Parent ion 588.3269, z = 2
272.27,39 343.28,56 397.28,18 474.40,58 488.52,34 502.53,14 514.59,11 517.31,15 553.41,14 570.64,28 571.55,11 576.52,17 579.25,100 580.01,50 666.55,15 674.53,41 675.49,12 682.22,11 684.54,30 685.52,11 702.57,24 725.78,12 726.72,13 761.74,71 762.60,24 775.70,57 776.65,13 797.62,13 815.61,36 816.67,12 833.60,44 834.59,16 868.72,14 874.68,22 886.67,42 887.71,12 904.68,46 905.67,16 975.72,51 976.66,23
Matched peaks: y2 = 272.27; y3 = 343.28; y4 = 474.40; y6 = 674.53; y7 = 761.74; y8 = 874.68; y9 = 975.72; y9++ = 488.52; b5 = 502.53; b7 = 702.57; b8 = 833.60; b9 = 904.68; b7-H2O = 684.54; b8-H2O = 815.61; b9-H2O = 886.67; prec-H2O++ = 579.25; y6 M+1 = 675.49; b7-H2O M+1 = 685.52; y7 M+1 = 762.60; b8-H2O M+1 = 816.67; b8 M+1 = 834.59; b9-H2O M+1 = 887.71; b9 M+1 = 905.67; y9 M+1 = 976.66
Peptide call: SITLSSLMAPR
How sure: 0.99
Modifications: none
Cleavages seen: 7 of 10
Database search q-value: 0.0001

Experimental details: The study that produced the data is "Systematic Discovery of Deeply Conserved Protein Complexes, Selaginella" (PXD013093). In terms of species, the sample is from Selaginella moellendorffii. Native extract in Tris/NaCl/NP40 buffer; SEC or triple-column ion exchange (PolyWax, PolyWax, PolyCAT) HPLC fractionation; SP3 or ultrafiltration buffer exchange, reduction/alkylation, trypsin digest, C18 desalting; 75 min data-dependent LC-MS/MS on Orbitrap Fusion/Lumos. The sample: run type: fraction series; material: green tissue; extract: native protein extract, size exclusion chromatography; fraction: SEC fraction 20. Proteins were subjected to digestion with trypsin. Instrument = Orbitrap Fusion Lumos. MS2 resolution: low (0.5 m/z tolerance).